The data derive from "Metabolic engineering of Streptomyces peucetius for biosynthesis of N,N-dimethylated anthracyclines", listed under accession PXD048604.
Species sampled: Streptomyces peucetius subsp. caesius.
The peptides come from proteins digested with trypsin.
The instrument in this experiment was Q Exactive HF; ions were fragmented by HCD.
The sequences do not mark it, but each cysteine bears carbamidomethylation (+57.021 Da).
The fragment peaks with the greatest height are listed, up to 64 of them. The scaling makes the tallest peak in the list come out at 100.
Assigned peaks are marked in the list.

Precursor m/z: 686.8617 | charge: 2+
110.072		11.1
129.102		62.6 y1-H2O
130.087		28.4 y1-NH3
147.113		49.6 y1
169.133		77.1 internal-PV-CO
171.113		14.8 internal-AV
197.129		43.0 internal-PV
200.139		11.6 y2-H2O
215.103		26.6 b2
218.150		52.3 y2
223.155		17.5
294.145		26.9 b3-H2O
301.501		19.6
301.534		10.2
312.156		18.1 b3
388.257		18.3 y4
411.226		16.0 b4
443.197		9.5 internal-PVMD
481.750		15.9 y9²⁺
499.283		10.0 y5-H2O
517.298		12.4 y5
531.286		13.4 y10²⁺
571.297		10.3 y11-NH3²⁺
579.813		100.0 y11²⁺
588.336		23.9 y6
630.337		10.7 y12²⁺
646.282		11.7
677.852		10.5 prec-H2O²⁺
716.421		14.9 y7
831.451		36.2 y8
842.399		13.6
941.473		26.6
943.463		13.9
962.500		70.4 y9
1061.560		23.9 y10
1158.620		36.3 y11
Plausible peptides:
1. (+42.01)-ATPVMDKAEAVAK 0.99
Modified residues: acetylation on the N-terminus | Formula: C59H101N15O20S | Monoisotopic mass: 1371.7068 Da | Cleavages seen: 11 of 12 | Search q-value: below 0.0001